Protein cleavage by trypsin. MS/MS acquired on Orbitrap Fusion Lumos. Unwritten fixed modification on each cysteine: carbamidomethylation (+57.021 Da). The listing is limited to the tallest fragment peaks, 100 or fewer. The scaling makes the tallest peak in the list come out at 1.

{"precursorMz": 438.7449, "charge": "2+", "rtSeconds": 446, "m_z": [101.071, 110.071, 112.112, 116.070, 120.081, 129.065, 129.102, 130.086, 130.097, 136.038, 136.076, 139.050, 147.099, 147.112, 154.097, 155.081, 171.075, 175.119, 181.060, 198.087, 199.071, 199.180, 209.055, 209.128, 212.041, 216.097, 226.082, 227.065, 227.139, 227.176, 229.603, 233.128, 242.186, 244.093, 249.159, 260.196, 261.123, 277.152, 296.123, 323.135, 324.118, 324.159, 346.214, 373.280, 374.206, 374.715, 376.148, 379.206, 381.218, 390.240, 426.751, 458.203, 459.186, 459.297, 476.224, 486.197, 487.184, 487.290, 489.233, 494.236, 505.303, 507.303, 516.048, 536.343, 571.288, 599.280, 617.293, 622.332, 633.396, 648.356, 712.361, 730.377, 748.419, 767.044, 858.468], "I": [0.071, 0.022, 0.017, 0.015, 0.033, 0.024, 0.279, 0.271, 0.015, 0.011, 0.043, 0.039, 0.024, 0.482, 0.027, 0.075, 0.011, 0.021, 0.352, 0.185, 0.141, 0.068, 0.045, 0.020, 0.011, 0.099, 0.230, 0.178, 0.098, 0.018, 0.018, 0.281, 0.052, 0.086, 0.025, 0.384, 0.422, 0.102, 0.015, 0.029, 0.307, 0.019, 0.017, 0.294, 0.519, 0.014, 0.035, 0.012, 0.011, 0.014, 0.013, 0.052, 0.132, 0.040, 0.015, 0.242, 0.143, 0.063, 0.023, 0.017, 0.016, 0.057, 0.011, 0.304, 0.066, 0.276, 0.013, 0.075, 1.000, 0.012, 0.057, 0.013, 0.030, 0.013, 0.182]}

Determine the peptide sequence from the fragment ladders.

With a charge of 2+, the precursor at m/z 438.7449 amounts to 875.475 Da as a neutral molecule.

The y-ion series, read from the C-terminus, with a start of 19.018 (water plus a proton):
y1 147.112: +128.094 = K
y2 260.196: +113.084 = L/I
y3 373.280: +113.084 = L/I
y4 536.343: +163.063 = Y
y5 633.396: +97.053 = P
y6 748.419: +115.023 = D
MH+ exceeds the last y ion by 128.06, corresponding to Q

b ladder as read from the N-terminus, with a proton (1.007) as the base:
b2 244.093: +243.086 = a gap that could be D + Q, or E + N, or G + W
b(n) 617.293: +373.200 = an open gap
b(n) 730.377: +113.084 = L/I
Gap between the last b ion and the whole peptide (MH+, less water): 128.09 = K

Matched peptide: QDPYLLK. Calculated mass: 875.475 Da. The steps do not tell L from I, so the letters chosen there are not shown by the ladders.

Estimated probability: 99%
Fragment assignments: 101.071 is a1; 129.102 is y1-H2O; 130.086 is y1-NH3; 136.076 is imm. Y; 147.112 is y1; 199.180 is internal LL-CO; 216.097 is a2; 226.082 is b2-H2O; 227.065 is b2-NH3; 227.176 is internal LL; 233.128 is internal PY-CO; 242.186 is y2-H2O; 244.093 is b2; 249.159 is internal YL-CO; 260.196 is y2; 261.123 is internal PY; 277.152 is internal YL; 323.135 is b3-H2O; 324.118 is b3-NH3; 373.280 is y3; 374.206 is internal PYL; 374.715 is y6++; 376.148 is internal DPY; 390.240 is internal YLL; 486.197 is b4-H2O; 487.184 is b4-NH3; 487.290 is internal PYLL; 489.233 is internal DPYL; 536.343 is y4; 599.280 is b5-H2O; 617.293 is b5; 633.396 is y5; 712.361 is b6-H2O; 730.377 is b6; 748.419 is y6